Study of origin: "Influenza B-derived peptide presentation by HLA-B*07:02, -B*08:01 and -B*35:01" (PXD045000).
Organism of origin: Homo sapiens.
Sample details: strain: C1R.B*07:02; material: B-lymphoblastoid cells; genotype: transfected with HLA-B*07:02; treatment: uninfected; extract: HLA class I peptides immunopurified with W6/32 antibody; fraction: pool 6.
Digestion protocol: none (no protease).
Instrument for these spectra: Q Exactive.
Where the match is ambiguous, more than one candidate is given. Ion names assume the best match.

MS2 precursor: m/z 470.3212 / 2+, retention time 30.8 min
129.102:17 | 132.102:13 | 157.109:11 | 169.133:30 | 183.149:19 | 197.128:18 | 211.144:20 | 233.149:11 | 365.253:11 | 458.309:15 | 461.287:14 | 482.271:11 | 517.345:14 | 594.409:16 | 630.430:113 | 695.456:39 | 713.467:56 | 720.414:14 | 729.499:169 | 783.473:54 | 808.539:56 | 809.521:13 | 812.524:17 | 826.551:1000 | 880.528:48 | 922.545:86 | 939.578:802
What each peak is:
y_1 +L: 132.10
y_2 +T: 233.15
y_4 +RK: 517.35
y_5 +L: 630.43
y_6 +V: 729.50
y_6^2+: 365.25
y_7 +P: 826.55
b_2 +IP: 211.14
b_7: 808.54
y_7-NH3: 809.52
a_2: 183.15
PV-CO internal: 169.13
PV internal: 197.13
PVLRK internal: 594.41
PVLRKT internal: 695.46
Top hit: IPVLRKTL (prob. 99%)
Calculated mass: 938.6277 Da | Mass error: +0.2 ppm | Matched intensity: 57% | Organism: Homo sapiens | Neutral mass: 938.628 Da | Stretches of unproven order: R5-K6